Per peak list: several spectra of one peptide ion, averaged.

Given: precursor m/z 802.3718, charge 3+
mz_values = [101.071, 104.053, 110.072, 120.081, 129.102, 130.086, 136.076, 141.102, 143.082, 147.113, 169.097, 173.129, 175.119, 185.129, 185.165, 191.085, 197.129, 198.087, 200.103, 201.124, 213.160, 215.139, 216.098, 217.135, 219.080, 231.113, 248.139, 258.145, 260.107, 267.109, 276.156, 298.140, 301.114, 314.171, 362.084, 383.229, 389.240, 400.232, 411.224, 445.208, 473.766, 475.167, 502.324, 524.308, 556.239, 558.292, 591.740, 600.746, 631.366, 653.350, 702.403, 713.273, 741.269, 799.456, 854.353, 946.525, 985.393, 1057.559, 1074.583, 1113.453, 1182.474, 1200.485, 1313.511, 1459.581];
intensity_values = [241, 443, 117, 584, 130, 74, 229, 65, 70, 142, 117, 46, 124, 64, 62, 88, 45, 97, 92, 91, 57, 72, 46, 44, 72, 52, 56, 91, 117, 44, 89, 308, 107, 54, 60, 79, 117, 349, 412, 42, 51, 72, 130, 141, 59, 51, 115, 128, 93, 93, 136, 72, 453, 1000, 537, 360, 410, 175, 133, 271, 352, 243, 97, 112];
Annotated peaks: [(101.071, "imm. Q"), (104.053, "imm. M"), (110.072, "imm. H"), (120.081, "imm. F"), (129.102, "y(1)-H2O"), (130.086, "y(1)-NH3"), (141.102, "int PA-CO"), (147.113, "y(1)"), (169.097, "int PA"), (191.085, "int SM-CO"), (198.087, "int QS-H2O"), (216.098, "int QS"), (219.080, "int SM"), (258.145, "y(2)-H2O"), (260.107, "int MQ"), (267.109, "int EH"), (276.156, "y(2)"), (298.140, "int PAE"), (314.171, "int AEL"), (362.084, "b(3)"), (389.240, "y(3)"), (400.232, "y(7)++"), (411.224, "int PAEL"), (445.208, "int FPAE"), (473.766, "y(8)++"), (475.167, "b(4)"), (502.324, "y(4)"), (524.308, "int PAELI"), (591.740, "b(10)-H2O++"), (600.746, "b(10)++"), (631.366, "y(5)"), (653.350, "int PAELIE"), (702.403, "y(6)"), (713.273, "a(6)"), (741.269, "b(6)"), (799.456, "y(7)"), (854.353, "b(7)"), (946.525, "y(8)"), (985.393, "b(8)"), (1057.559, "y(9)-NH3"), (1074.583, "y(9)"), (1113.453, "b(9)"), (1182.474, "b(10)-H2O"), (1200.485, "b(10)"), (1313.511, "b(11)-H2O"), (1459.581, "b(12)")]
Match: C[Pyro-carbamidomethyl]SMIEHIMQSMQFPAELIEK, probability 99%
Share of listed intensity explained: 87%
Species: Escherichia coli
Order taken from the database: C1-M3, E5-H6

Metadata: Species of origin: Escherichia coli. Fragmentation | HCD.